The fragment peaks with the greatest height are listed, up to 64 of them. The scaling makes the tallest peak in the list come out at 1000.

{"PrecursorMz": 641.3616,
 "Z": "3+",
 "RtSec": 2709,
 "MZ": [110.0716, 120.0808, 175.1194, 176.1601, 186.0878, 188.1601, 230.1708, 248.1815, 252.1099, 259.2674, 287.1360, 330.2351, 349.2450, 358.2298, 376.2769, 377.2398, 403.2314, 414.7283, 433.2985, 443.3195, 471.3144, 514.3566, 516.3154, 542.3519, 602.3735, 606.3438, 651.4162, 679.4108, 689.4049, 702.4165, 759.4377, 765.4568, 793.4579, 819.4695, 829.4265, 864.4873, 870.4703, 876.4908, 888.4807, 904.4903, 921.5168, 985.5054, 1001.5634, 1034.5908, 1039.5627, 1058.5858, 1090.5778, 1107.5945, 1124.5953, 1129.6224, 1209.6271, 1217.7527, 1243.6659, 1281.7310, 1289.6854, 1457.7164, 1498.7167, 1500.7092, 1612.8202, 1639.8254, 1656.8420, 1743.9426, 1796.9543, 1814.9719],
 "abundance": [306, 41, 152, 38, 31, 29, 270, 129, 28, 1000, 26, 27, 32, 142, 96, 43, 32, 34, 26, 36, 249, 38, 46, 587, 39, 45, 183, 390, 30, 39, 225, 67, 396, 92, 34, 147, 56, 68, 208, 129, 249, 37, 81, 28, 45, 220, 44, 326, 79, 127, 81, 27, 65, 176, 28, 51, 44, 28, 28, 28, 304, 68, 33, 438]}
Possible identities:
1) (+229.16)-QIAHNAGLEGSVIVER	0.99
Elemental formula: C80[13C]4H141N24[15N]O26
Calculated mass: 1921.0584 Da
Explained intensity: 56%
Backbone bonds with an ion: 13 of 15
Observed mass: 1921.063 Da
Peak identities:
- H immonium, 110.0716
- y1, 175.1194
- int. NA, 186.0878
- intact tag, 230.1708
- int. HN, 252.1099
- y2-NH3, 287.1360
- a1, 330.2351
- b1, 358.2298
- y3, 403.2314
- a2, 443.3195
- b2, 471.3144
- a3, 514.3566
- y4, 516.3154
- b3, 542.3519
- a4, 651.4162
- b4, 679.4108
- y6, 702.4165
- y7, 759.4377
- a5, 765.4568
- b5, 793.4579
- b6, 864.4873
- y8-H2O, 870.4703
- y8, 888.4807
- b7-NH3, 904.4903
- b7, 921.5168
- y9, 1001.5634
- b8, 1034.5908
- y10, 1058.5858
- y11, 1129.6224
- y12, 1243.6659
- b11-H2O, 1289.6854

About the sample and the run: Derived from Bacillus subtilis PY79. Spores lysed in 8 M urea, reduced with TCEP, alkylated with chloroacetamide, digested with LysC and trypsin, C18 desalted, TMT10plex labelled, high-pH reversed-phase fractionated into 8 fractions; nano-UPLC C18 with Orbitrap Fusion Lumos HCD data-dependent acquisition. Proteins were subjected to digestion with trypsin.